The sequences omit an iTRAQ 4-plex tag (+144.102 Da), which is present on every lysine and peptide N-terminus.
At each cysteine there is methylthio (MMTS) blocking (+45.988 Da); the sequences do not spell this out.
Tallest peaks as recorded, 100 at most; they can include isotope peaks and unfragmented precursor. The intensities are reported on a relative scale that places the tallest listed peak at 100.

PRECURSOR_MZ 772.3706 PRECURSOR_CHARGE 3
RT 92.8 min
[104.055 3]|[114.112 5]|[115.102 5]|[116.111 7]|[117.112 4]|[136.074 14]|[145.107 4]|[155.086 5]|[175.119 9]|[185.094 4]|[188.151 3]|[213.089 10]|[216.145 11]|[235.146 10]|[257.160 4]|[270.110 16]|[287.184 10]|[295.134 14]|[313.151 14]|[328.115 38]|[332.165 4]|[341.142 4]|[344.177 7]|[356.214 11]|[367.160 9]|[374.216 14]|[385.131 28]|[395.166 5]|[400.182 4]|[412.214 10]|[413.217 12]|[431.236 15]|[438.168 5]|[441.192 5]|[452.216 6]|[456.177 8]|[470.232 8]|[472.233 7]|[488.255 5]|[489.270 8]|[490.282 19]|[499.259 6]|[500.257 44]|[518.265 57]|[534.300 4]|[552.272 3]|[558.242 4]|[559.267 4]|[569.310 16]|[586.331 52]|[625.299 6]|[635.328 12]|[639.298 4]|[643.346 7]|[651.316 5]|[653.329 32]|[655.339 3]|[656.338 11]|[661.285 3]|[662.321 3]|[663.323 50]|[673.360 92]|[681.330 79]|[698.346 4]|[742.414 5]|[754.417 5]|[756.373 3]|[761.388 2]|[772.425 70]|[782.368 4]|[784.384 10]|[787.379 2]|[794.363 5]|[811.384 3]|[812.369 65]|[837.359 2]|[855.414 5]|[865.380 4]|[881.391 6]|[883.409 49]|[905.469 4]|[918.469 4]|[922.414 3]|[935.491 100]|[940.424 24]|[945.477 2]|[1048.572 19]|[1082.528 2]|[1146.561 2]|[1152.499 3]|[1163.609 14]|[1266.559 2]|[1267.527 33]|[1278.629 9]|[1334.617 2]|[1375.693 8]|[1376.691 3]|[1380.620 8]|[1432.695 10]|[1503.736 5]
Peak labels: 175.119 = y1 +R | 489.270 = y4 +SQV | 586.331 = y5 +P | 673.360 = y6 +S | 935.491 = y8 +YV | 1048.572 = y9 +I | 1163.609 = y10 +D | 1278.629 = y11 +D | 1375.693 = y12 +P | 1432.695 = y13 +G | 1503.736 = y14 +A | 216.145 = b1 +A | 287.184 = b2 +A | 374.216 = b3 +S | 431.236 = b4 +G | 518.265 = b5 +S | 681.330 = b6 +Y | 812.369 = b7 +M | 883.409 = b8 +A | 940.424 = b9 +G | 1152.499 = b11 +PD | 1267.527 = b12 +D | 1380.620 = b13 +I | 257.160 = y2-NH3 | 569.310 = y5-NH3 | 655.339 = y6-H2O | 656.338 = y6-NH3 | 754.417 = y7-H2O | 918.469 = y8-NH3 | 1146.561 = y10-NH3 | 413.217 = b4-H2O | 500.257 = b5-H2O | 663.323 = b6-H2O | 794.363 = b7-H2O | 865.380 = b8-H2O | 922.414 = b9-H2O | 188.151 = a1 | 855.414 = a8 | 313.151 = int PSQ | 328.115 = int PDD | 341.142 = int AGPD | 385.131 = int GPDD | 400.182 = int SPSQ | 412.214 = int PSQV | 104.055 = immonium M | 136.074 = immonium Y | 114.112 = reporter ion | 115.102 = reporter ion | 116.111 = reporter ion | 117.112 = reporter ion | 1376.691 = y12 iso1
Candidate: AASGSYMAGPDDIYVSPSQVR
Chance of being right: 99%
Calculated monoisotopic mass: 2314.1021 Da | Error: -5.3 ppm | Share of listed intensity explained: 72% | Cleavages seen: 17 of 20 | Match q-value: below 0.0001 | Species: Acidithiobacillus ferrooxidans | Observed mass: 2314.090 Da

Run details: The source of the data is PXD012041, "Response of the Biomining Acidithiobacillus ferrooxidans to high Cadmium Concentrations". The analysed material came from Acidithiobacillus ferrooxidans ATCC 53993. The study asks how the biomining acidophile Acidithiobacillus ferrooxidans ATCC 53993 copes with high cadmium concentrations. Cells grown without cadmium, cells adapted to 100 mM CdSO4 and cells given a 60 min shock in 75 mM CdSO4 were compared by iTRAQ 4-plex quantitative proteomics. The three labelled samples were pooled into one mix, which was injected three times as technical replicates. Digestion of the proteins employed trypsin. Acquisition was done on TripleTOF 5600.